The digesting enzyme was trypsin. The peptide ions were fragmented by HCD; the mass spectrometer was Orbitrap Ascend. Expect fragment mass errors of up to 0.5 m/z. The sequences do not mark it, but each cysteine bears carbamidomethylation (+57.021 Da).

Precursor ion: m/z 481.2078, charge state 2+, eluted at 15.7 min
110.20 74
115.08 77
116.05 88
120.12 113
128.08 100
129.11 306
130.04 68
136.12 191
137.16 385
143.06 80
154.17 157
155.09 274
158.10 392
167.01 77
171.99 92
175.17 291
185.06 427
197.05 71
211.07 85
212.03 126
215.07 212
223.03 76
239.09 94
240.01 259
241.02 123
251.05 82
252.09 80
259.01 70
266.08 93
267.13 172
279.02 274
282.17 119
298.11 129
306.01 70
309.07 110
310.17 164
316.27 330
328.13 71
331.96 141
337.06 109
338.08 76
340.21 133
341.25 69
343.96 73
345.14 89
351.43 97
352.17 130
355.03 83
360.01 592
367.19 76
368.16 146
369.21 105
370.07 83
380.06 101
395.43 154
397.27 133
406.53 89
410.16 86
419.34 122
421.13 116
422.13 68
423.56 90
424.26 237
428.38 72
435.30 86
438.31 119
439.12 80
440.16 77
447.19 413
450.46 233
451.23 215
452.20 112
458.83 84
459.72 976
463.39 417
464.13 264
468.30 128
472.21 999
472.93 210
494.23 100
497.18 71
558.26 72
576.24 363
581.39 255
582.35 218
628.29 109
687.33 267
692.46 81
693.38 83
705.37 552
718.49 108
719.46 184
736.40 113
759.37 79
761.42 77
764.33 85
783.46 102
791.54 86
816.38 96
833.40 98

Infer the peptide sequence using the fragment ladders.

In neutral form, the 2+ precursor at m/z 481.2078 has a mass of 960.401 Da.

y ions read from the C-terminal end; the starting point is water plus a proton (19.018):
y ion 185.06: +166.04 = residues not identified by this step
y ion 316.27: +131.21 = M
y ion 447.19: +130.92 = M
y ion 576.24: +129.05 = E
y ion 705.37: +129.13 = E
y ion 833.40: +128.03 = K/Q
From: last y ion; to: whole peptide (MH+); difference: 128.01 = K/Q

From these steps alone: (K/Q)(K/Q)EEMM(166.04 Da).

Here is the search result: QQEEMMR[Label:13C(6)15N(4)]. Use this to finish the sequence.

166.04: R[Label:13C(6)15N(4)], 166.109 by calculation
Calculated mass 960.403 Da; observed 960.401 Da.

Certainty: 0.99
Ion assignments:
  167.01 y1-H2O
  185.06 y1
  239.09 b2-H2O
  240.01 b2-NH3
  298.11 y2-H2O
  316.27 y2
  368.16 b3-H2O
  447.19 y3
  472.21 p-H2O^2
  497.18 b4-H2O
  558.26 y4-H2O
  576.24 y4
  628.29 b5-H2O
  705.37 y5
  759.37 b6-H2O
  833.40 y6